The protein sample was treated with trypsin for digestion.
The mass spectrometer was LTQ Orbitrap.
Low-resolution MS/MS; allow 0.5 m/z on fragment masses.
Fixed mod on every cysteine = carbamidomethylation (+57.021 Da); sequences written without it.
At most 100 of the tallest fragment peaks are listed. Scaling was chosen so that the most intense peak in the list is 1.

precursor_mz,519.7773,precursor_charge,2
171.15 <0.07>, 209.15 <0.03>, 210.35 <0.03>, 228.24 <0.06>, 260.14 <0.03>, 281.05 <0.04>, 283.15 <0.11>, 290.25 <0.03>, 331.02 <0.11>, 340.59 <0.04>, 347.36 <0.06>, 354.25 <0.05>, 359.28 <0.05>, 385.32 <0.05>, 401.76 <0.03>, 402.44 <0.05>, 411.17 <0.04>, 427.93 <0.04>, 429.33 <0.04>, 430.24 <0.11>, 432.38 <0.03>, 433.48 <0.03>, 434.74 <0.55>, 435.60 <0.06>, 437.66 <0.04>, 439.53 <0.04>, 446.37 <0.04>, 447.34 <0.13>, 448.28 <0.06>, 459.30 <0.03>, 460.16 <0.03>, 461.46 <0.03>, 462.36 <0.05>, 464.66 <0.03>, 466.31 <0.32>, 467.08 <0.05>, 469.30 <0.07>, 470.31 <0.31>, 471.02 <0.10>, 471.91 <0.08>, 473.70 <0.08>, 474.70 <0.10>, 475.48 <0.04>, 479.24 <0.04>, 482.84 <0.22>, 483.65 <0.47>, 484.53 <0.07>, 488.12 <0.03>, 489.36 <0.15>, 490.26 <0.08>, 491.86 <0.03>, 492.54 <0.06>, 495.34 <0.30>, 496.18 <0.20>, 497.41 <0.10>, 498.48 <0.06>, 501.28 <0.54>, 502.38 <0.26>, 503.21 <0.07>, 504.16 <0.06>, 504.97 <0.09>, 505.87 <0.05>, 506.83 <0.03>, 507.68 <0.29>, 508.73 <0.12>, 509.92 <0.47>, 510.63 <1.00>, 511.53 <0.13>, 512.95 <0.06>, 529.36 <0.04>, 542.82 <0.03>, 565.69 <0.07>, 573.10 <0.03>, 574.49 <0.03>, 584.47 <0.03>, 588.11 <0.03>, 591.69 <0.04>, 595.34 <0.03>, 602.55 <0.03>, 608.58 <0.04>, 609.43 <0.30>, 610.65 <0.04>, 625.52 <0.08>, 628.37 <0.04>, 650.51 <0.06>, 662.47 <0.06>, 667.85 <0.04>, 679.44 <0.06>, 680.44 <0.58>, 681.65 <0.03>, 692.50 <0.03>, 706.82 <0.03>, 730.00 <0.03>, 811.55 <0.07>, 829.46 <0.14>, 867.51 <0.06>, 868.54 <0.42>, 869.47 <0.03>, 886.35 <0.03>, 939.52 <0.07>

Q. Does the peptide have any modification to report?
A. Yes. Modification entry: a heavy SILAC label on K10.

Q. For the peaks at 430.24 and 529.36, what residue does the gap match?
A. Delta = 99.12; match: valine (V) (residue mass 99.07).

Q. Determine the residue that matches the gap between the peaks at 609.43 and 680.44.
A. The gap comes to 71.01. The residue that fits is alanine (A), residue mass 71.04.

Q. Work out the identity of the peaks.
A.
- b2, 171.15
- b3, 228.24
- b4, 359.28
- b5, 430.24
- y8++, 434.74
- y9++, 470.31
- p-H2O++, 510.63
- b6, 529.36
- y5, 609.43
- y6, 680.44
- b8, 829.46
- y8, 868.54
- y8 iso1, 869.47
- y9, 939.52

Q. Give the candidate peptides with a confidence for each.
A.
1. VAGMAVYHGK[Label:13C(6)] (high)

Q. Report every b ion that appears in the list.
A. b2, b3, b4, b5, b6 and b8.

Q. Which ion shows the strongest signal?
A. The ion observed at m/z 510.63 is p-H2O++. It represents the whole peptide after loss of water.